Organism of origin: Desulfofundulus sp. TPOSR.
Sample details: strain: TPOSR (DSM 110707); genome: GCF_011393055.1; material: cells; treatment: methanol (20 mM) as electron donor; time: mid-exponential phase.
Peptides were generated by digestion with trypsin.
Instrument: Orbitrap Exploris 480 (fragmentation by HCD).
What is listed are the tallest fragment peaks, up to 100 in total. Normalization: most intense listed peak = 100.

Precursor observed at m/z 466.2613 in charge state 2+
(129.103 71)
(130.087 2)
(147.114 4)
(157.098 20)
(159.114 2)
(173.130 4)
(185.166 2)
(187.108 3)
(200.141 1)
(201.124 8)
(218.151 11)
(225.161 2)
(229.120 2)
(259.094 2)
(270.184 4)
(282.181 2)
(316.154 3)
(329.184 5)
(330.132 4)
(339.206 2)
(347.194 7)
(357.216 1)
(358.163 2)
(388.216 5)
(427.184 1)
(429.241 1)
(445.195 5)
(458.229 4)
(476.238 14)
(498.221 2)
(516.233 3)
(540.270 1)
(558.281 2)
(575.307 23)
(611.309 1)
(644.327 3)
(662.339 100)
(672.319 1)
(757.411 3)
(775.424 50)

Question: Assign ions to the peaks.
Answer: 147.114 (y1) | 218.151 (y2) | 347.194 (y3) | 476.238 (y4) | 575.307 (y5) | 662.339 (y6) | 775.424 (y7) | 388.216 (y7++) | 157.098 (b2) | 270.184 (b3) | 357.216 (b4) | 130.087 (y1-NH3) | 200.141 (y2-H2O) | 201.124 (y2-NH3) | 329.184 (y3-H2O) | 458.229 (y4-H2O) | 558.281 (y5-NH3) | 644.327 (y6-H2O) | 757.411 (y7-H2O) | 429.241 (y8-NH3++) | 339.206 (b4-H2O) | 129.103 (a2) | 159.114 (SV-CO internal) | 187.108 (SV internal) | 229.120 (VE internal) | 259.094 (EE internal) | 316.154 (SVE internal) | 330.132 (EEA internal) | 358.163 (VEE internal) | 445.195 (SVEE internal)

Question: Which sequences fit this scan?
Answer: {"GVISVEEAK": "very strong, 99%"}

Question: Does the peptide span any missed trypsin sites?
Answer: No.

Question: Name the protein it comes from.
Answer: 2-oxoglutarate ferredoxin oxidoreductase subunit gamma (SAMN02745219_02102, A0A1M6HU81, Desulfofundulus thermosubterraneus), residues 144 to 152.

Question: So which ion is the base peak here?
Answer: You are looking at y6 at m/z 662.339, which corresponds to the last 6 residues (SVEEAK), charge 1+.

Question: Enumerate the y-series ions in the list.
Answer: y1, y2, y3, y4, y5, y6 and y7.